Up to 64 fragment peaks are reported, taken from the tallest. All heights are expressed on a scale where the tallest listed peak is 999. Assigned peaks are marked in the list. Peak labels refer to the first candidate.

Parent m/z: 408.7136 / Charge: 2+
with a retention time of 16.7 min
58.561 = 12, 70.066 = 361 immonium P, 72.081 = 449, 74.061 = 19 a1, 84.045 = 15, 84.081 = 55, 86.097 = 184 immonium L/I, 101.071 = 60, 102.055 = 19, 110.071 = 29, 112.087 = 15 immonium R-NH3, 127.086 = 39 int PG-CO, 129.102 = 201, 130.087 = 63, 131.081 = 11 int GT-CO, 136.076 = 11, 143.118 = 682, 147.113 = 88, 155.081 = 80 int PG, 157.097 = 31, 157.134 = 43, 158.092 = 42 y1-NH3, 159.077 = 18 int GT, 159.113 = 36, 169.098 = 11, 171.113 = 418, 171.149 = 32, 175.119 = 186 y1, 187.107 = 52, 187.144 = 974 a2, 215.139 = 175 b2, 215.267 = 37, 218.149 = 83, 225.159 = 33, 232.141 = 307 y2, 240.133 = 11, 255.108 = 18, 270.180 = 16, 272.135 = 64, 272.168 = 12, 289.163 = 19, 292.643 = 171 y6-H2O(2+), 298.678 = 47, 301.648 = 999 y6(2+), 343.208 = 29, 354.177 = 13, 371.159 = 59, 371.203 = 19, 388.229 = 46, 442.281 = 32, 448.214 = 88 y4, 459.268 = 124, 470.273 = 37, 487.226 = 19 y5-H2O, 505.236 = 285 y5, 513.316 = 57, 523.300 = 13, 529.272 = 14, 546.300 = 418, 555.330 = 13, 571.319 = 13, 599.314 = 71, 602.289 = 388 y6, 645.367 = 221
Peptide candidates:
* TLPGTDGR (99%)
PTMs: none | Chemical formula: C33H57N11O13 | Calculated mass: 815.4137 Da | Precursor error: -1.3 ppm | Bond coverage: 5 of 7 | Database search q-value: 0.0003 | Source protein: Tryptophan--tRNA ligase (trpS, Q0RCC0) | Residues: 200-207 | Taxon: Frankia alni | Observed mass: 815.413 Da | Order not fixed by the main ion series: T1-L2, T5-D6
Probable second peptide in the scan: AVVSAVNR (2+), giving 171.113 is b2; 270.180 is b3; 289.163 is y2; 388.229 is y3; 459.268 is y4; 546.300 is y5; 645.367 is y6

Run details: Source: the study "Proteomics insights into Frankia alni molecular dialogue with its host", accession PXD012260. The origin of the sample is Frankia alni ACN14a. The sample: strain: ACN14a. The proteins had been digested by trypsin. The mass spectrometer used for acquisition was Q Exactive.